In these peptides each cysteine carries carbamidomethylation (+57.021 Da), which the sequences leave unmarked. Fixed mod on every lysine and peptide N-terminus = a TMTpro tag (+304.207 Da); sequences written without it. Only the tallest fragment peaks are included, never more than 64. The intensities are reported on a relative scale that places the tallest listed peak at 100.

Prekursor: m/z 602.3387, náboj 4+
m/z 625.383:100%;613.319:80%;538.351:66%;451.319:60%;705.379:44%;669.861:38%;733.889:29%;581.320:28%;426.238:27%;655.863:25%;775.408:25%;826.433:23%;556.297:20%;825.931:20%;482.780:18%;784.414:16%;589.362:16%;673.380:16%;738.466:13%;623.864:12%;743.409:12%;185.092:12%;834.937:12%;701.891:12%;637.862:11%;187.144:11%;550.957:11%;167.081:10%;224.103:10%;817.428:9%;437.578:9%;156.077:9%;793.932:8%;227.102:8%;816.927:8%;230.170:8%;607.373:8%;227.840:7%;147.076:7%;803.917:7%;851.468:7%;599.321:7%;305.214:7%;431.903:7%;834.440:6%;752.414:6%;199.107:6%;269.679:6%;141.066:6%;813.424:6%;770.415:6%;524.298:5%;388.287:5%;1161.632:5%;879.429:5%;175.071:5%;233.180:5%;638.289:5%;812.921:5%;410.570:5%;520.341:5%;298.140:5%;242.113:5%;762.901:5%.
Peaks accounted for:
y1+ 451.319
y2+ 538.351
y2++ 269.679
y3+ 625.383
y4+ 738.466
b4+ 851.468
b4++ 426.238
b5++ 482.780
b6++ 556.297
b7++ 613.319
b8++ 669.861
b9++ 705.379
b10++ 733.889
b11++ 784.414
b12++ 834.937
y2-H2O+ 520.341
y3-H2O+ 607.373
b4-NH3+ 834.440
b7-CH4SO+ 1161.632
b11-H2O++ 775.408
b12-H2O++ 825.931
internal SS-CO 147.076
internal SS 175.071
intact tag 305.214
b12-H2O++ isotope 826.433
Possible peptides:
1. FRQDLM(ox)NIAGTTLSSK - almost certain
Modifications: oxidation on M6; Precursor error: +1.0 ppm; Bonds covered: 12 of 15; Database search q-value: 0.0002; Protein match: T-complex protein 1 subunit beta (CCT2, P78371); Residues whose order the peaks leave open: F1-D4

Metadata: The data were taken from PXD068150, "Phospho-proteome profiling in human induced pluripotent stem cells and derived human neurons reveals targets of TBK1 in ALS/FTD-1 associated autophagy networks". Sample species: Homo sapiens. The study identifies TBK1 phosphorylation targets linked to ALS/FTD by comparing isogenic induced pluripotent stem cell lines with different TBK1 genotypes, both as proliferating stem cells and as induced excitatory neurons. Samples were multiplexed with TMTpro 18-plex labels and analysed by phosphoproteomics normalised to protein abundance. Enzyme: trypsin. Ion dissociation was performed by HCD.